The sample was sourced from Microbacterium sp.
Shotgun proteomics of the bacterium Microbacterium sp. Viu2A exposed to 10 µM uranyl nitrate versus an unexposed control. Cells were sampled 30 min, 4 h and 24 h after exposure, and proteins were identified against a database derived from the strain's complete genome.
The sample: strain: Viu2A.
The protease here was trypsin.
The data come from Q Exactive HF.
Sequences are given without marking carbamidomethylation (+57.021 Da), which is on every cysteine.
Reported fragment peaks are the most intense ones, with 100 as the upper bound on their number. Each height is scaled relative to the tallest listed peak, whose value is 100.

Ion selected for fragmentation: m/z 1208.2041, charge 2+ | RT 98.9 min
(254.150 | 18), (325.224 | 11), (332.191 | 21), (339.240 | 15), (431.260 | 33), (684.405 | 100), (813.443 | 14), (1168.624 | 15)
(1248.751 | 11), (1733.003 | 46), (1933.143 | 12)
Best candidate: VAIEAPLKQIALNAGLEPGVVANK
Estimated probability: 0.60
Neutral mass: 2414.394 Da
Peak identities: 332.191 y3, 431.260 y4, 684.405 y7, 813.443 y8, 1168.624 y12, 254.150 internal-PGV, 339.240 internal-PLK